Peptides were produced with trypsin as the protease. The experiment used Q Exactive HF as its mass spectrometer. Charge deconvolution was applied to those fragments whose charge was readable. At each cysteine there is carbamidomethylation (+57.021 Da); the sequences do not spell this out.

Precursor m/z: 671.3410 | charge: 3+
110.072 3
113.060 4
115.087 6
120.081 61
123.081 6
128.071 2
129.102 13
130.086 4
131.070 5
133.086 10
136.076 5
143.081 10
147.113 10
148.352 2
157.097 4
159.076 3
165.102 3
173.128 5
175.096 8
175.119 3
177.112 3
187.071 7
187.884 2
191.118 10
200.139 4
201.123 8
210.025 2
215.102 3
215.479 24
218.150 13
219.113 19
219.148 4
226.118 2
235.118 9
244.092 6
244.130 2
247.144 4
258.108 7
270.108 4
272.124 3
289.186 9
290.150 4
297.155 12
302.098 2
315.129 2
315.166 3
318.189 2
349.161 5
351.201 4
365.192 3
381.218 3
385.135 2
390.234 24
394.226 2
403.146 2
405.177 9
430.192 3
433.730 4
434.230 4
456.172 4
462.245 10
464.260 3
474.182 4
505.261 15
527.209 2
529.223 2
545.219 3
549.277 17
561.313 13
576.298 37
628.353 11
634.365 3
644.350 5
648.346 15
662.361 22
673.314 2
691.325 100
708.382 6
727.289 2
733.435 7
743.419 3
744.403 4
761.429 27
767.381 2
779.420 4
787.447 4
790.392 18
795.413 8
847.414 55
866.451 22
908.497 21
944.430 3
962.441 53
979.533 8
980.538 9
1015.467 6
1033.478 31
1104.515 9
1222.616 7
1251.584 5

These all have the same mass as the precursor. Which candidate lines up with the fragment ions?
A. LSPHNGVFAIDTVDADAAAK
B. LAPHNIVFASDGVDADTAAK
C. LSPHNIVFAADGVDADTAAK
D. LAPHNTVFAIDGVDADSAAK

Result: C, LSPHNIVFAADGVDADTAAK.

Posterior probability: 0.99
Peak identities: {"147.113": "y1 +K", "218.150": "y2 +A", "289.186": "y3 +A", "390.234": "y4 +T", "505.261": "y5 +D", "576.298": "y6 +A", "691.325": "y7 +D", "790.392": "y8 +V", "847.414": "y9 +G", "962.441": "y10 +D", "1033.478": "y11 +A", "1104.515": "y12 +A", "1251.584": "y13 +F", "201.123": "b2 +LS", "549.277": "b5 +PHN", "662.361": "b6 +I", "761.429": "b7 +V", "381.218": "b7++", "908.497": "b8 +F", "979.533": "b9 +A", "1222.616": "b12 +ADG", "129.102": "y1-H2O", "130.086": "y1-NH3", "200.139": "y2-H2O", "244.130": "y5-H2O++", "673.314": "y7-H2O", "944.430": "y10-H2O", "1015.467": "y11-H2O", "644.350": "b6-H2O", "743.419": "b7-H2O", "744.403": "b7-NH3", "173.128": "a2", "634.365": "a6", "733.435": "a7", "115.087": "int AA-CO", "143.081": "int AA", "157.097": "int GV", "159.076": "int AD-CO", "187.071": "int AD", "191.118": "int FA-CO", "215.102": "int VD", "219.113": "int FA", "219.148": "int VF-CO", "235.118": "int PH", "244.092": "int ADG", "247.144": "int VF", "258.108": "int AAD", "272.124": "int DGV", "290.150": "int FAA", "302.098": "int DAD", "315.129": "int AADG", "349.161": "int PHN", "365.192": "int HNI", "403.146": "int DADT", "405.177": "int FAAD", "462.245": "int PHNI", "464.260": "int HNIV", "561.313": "int PHNIV", "708.382": "int PHNIVF", "110.072": "immonium H", "120.081": "immonium F", "980.538": "b9 isotope"}